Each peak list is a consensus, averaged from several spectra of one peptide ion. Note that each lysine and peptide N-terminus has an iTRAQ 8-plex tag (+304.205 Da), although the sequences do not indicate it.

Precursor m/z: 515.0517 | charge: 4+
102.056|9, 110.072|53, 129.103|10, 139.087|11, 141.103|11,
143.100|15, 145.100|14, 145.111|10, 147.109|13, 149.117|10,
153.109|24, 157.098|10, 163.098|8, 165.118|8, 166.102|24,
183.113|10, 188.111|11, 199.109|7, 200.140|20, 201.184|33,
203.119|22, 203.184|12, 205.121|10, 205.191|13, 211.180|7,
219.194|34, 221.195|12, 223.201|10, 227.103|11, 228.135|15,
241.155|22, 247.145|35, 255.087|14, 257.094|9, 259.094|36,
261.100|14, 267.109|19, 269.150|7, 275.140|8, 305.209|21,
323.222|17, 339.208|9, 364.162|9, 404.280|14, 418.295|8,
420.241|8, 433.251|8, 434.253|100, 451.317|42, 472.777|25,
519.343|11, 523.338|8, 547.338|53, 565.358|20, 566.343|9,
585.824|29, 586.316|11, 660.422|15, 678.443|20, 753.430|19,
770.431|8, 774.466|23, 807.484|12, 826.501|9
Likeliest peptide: EILNLPEHELNK
How sure: 0.99
Molecular formula: C78[13C]14H153N23[15N]2O27; Monoisotopic mass: 2056.1778 Da; Bonds covered: 10 of 11; Protein match: Oligopeptide transport ATP-binding protein OppD (oppD, P76027); Protein positions: 89-100; Taxon: Escherichia coli; Residues whose order the peaks leave open: P6-E7
Annotated peaks: 102.056 -> immonium E; 110.072 -> immonium H; 305.209 -> tag ion; 364.162 -> internal PEH; 434.253 -> b1; 451.317 -> y1; 472.777 -> y5++; 519.343 -> a2; 547.338 -> b2; 565.358 -> y2; 585.824 -> y7++; 586.316 -> y7++ isotope; 660.422 -> b3; 678.443 -> y3; 774.466 -> b4; 807.484 -> y4

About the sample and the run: Sample from Escherichia coli. MS2 fragmentation method: HCD.